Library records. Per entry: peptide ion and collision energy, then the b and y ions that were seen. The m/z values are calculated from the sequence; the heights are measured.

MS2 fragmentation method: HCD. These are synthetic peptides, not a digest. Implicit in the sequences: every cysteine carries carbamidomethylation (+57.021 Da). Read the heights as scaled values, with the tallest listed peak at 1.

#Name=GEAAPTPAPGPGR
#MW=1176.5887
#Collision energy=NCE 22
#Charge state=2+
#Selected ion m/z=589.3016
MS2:
175.119(0.01) [y1]; 187.071(0.06) [b2]; 258.108(0.34) [b3]; 326.182(0.06) [y7++]; 329.146(0.47) [b4];
376.706(0.01) [y8++]; 386.215(0.01) [y4]; 425.233(0.72) [y9++]; 426.198(0.02) [b5]; 460.751(0.17) [y10++];
483.267(0.17) [y5]; 496.270(0.07) [y11++]; 527.246(0.10) [b6]; 554.305(0.01) [y6]; 624.299(0.01) [b7];
651.357(0.25) [y7]; 695.336(0.09) [b8]; 752.405(0.04) [y8]; 792.389(0.01) [b9]; 849.458(1.00) [y9];
920.495(0.03) [y10]; 991.532(0.02) [y11]; 1003.484(0.01) [b12]

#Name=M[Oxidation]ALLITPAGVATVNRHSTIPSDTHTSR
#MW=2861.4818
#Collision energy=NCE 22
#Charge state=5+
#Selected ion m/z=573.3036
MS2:
175.119(0.08) [y1]; 219.080(0.35) [b2]; 301.156(0.36) [y5++]; 332.164(0.46) [b3]; 445.248(0.29) [b4];
450.712(0.13) [y8++]; 536.933(0.08) [y14+++]; 558.332(0.31) [b5]; 603.638(0.21) [y16+++]; 627.317(0.61) [y17+++];
659.380(0.21) [b6]; 679.347(0.48) [y19+++]; 703.026(0.25) [y20+++]; 735.377(1.00) [y21+++]; 754.735(0.11) [b22+++];
769.060(0.17) [y22+++]; 806.754(0.16) [y23+++]; 884.491(0.12) [b9]; 900.417(0.16) [y8]

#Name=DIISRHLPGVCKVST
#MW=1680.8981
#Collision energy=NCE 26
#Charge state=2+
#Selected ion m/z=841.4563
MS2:
229.118(0.05) [b2]; 342.202(0.02) [b3]; 434.261(0.07) [y4]; 544.814(0.03) [b10++]; 585.336(0.05) [b5];
594.292(0.14) [y5]; 624.830(0.08) [b11++]; 670.859(0.04) [y12++]; 688.877(0.65) [b12++]; 722.394(0.08) [b6];
727.401(0.06) [y13++]; 738.411(1.00) [b13++]; 750.381(0.02) [y7]; 781.927(0.43) [b14++]; 783.943(0.17) [y14++];
835.478(0.82) [b7]; 847.434(0.54) [y8]; 932.531(0.02) [b8]; 960.518(0.04) [y9]; 1088.621(0.15) [b10];
1248.652(0.03) [b11]

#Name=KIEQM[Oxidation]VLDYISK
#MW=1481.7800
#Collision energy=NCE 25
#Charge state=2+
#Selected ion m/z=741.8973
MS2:
147.113(0.23) [y1]; 234.145(1.00) [y2]; 242.186(0.15) [b2]; 347.229(0.19) [y3]; 371.229(0.16) [b3];
429.741(0.02) [b7++]; 487.255(0.09) [b8++]; 499.287(0.05) [b4]; 510.292(0.79) [y4]; 556.786(0.03) [y9++];
568.786(0.06) [b9++]; 621.308(0.04) [y10++]; 625.319(0.23) [y5]; 625.328(0.23) [b10++]; 646.323(0.06) [b5];
668.844(0.11) [b11++]; 677.850(0.12) [y11++]; 738.403(0.23) [y6]; 745.391(0.16) [b6]; 837.472(0.16) [y7];
858.475(0.14) [b7]; 973.502(0.82) [b8]; 984.507(0.14) [y8]; 1112.566(0.17) [y9]; 1136.566(0.36) [b9];
1241.608(0.43) [y10]; 1249.650(0.53) [b10]; 1336.682(0.19) [b11]; 1354.692(0.25) [y11]

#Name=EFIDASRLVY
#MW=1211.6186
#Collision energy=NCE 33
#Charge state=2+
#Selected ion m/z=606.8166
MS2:
182.081(0.24) [y1]; 277.118(0.28) [b2]; 281.150(0.06) [y2]; 410.203(0.02) [b7++]; 550.335(0.03) [y4];
637.367(0.20) [y5]; 708.404(0.42) [y6]; 819.400(0.07) [b7]; 823.431(1.00) [y7]; 932.484(0.08) [b8];
936.515(0.52) [y8]; 1031.552(0.04) [b9]

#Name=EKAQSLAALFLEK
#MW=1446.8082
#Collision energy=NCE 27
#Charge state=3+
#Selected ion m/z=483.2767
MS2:
147.113(0.07) [y1]; 258.145(0.11) [b2]; 268.658(0.04) [y4++]; 272.640(0.02) [b5++]; 276.155(0.14) [y2];
325.200(0.09) [y5++]; 329.182(0.07) [b3]; 360.718(0.02) [y6++]; 364.701(0.03) [b7++]; 389.239(0.23) [y3];
396.237(0.03) [y7++]; 400.219(0.05) [b8++]; 452.779(0.01) [y8++]; 456.761(0.01) [b9++]; 457.241(0.03) [b4];
530.295(0.01) [b10++]; 536.308(0.73) [y4]; 544.273(0.21) [b5]; 649.392(0.58) [y5]; 657.357(0.12) [b6];
659.890(0.01) [y12++]; 720.429(0.79) [y6]; 728.394(0.10) [b7]; 791.466(1.00) [y7]; 799.431(0.14) [b8];
904.550(0.03) [y8]; 912.515(0.03) [b9]; 991.582(0.01) [y9]; 1059.583(0.01) [b10]

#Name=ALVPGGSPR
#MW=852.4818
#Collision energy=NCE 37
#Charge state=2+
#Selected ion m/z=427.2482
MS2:
175.119(0.05) [y1]; 185.128(0.54) [b2]; 272.172(0.06) [y2]; 284.197(0.01) [b3]; 285.653(0.39) [y6++];
359.204(0.01) [y3]; 416.225(0.10) [y4]; 473.247(0.64) [y5]; 570.299(1.00) [y6]; 669.368(0.05) [y7]

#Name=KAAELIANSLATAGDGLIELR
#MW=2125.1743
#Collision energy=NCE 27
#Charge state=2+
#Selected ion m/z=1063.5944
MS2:
175.119(0.27) [y1]; 200.139(0.07) [b2]; 271.176(0.11) [b3]; 288.203(0.39) [y2]; 400.219(0.33) [b4];
417.246(0.33) [y3]; 513.303(0.67) [b5]; 530.330(0.15) [y4]; 626.387(1.00) [b6]; 697.424(0.64) [b7];
700.435(0.82) [y6]; 811.467(0.24) [b8]; 815.462(0.10) [y7]; 872.484(0.59) [y8]; 898.499(0.24) [b9];
943.521(0.40) [y9]; 1011.583(0.30) [b10]; 1044.568(0.68) [y10]; 1082.620(0.40) [b11]; 1115.605(0.84) [y11];
1183.668(0.16) [b12]; 1228.690(0.28) [y12]; 1254.705(0.12) [b13]; 1315.722(0.32) [y13]; 1426.754(0.09) [b15];
1429.765(0.32) [y14]; 1500.802(0.32) [y15]

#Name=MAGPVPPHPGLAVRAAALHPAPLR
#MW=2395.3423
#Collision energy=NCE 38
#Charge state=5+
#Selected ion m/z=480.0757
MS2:
175.119(0.24) [y1]; 203.085(0.11) [b2]; 260.106(0.06) [b3]; 277.176(0.23) [y5++]; 288.203(0.04) [y2];
345.706(0.05) [y6++]; 385.256(0.39) [y3]; 394.200(0.03) [b8++]; 456.228(0.02) [b5]; 456.293(0.18) [y4];
537.326(0.20) [y16+++]; 553.346(0.75) [y5]; 583.013(0.08) [y17+++]; 615.364(0.05) [y18+++]; 647.715(0.16) [y19+++];
671.907(0.05) [y13++]; 690.405(0.04) [y6]; 756.960(0.15) [y15++]; 805.486(1.00) [y16++]; 874.016(0.12) [y17++];
874.526(0.07) [y8]; 922.542(0.13) [y18++]; 1016.600(0.04) [y10]

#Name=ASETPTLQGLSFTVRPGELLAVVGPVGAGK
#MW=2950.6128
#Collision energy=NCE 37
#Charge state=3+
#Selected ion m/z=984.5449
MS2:
147.113(0.12) [y1]; 159.076(0.29) [b2]; 204.134(0.44) [y2]; 216.134(0.03) [y5++]; 275.171(0.28) [y3];
288.119(0.15) [b3]; 332.193(0.99) [y4]; 389.167(0.21) [b4]; 431.261(0.05) [y5]; 528.314(0.51) [y6];
585.336(1.00) [y7]; 684.404(0.42) [y8]; 760.451(0.04) [y16++]; 783.472(0.11) [y9]; 828.410(0.01) [b8];
854.509(0.09) [y10]; 860.509(0.03) [y18++]; 934.044(0.05) [y19++]; 967.594(0.03) [y11]; 977.560(0.11) [y20++];
1034.102(0.03) [y21++]; 1062.612(0.16) [y22++]; 1080.678(0.02) [y12]; 1183.184(0.04) [y24++]; 1233.708(0.03) [y25++];
1282.234(0.04) [y26++]; 1363.794(0.05) [y15]; 1954.112(0.03) [y20]

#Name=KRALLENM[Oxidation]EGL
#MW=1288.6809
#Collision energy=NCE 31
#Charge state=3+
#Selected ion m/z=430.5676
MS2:
132.102(1.00) [y1]; 143.105(0.03) [b2++]; 189.123(0.81) [y2]; 291.708(0.04) [b5++]; 356.229(0.09) [b6++];
413.251(0.76) [b7++]; 469.325(0.10) [b4]; 486.768(0.42) [b8++]; 551.290(0.07) [b9++]; 579.800(0.05) [b10++];
582.409(0.12) [b5]; 711.451(0.29) [b6]; 825.494(0.31) [b7]

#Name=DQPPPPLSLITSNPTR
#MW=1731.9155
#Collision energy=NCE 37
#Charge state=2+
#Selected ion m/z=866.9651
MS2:
175.119(0.32) [y1]; 244.093(0.35) [b2]; 341.146(0.06) [b3]; 648.370(1.00) [y12++]; 675.342(0.10) [y6];
696.896(0.38) [y13++]; 745.422(0.18) [y14++]; 788.426(0.10) [y7]; 901.510(0.16) [y8]; 988.542(0.31) [y9];
1198.679(0.40) [y11]; 1295.732(0.65) [y12]; 1392.785(0.37) [y13]; 1489.837(0.07) [y14]

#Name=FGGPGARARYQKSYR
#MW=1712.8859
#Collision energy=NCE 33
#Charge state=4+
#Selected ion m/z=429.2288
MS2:
175.119(0.03) [y1]; 205.097(0.02) [b2]; 262.119(0.01) [b3]; 277.158(0.01) [y4++]; 338.182(0.01) [y2];
341.188(0.01) [y5++]; 422.719(0.01) [y6++]; 425.214(0.01) [y3]; 433.574(0.01) [y10+++]; 452.581(0.01) [y11+++];
459.578(0.01) [b13+++]; 484.932(0.04) [y12+++]; 500.770(0.01) [y7++]; 503.939(0.17) [y13+++]; 517.270(0.12) [b10++];
522.946(1.00) [y14+++]; 536.288(0.01) [y8++]; 553.309(0.01) [y4]; 678.368(0.01) [y11++]; 681.368(0.01) [y5];
688.863(0.01) [b13++]; 844.431(0.01) [y6]

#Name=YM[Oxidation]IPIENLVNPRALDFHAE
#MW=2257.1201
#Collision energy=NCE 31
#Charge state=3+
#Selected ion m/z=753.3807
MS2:
148.060(0.02) [y1]; 311.106(1.00) [b2]; 356.156(0.11) [y3]; 424.190(0.16) [b3]; 503.225(0.15) [y4];
528.267(0.01) [y9++]; 585.289(0.01) [y10++]; 618.252(0.02) [y5]; 634.823(0.01) [y11++]; 691.365(0.01) [y12++];
748.386(0.05) [y13++]; 802.373(0.02) [y7]; 812.908(0.09) [y14++]; 869.450(0.05) [y15++]; 917.976(0.58) [y16++];
974.518(0.13) [y17++]; 1055.527(0.10) [y9]; 1169.570(0.11) [y10]; 1268.638(0.08) [y11]; 1381.722(0.02) [y12];
1495.765(0.02) [y13]; 1624.808(0.02) [y14]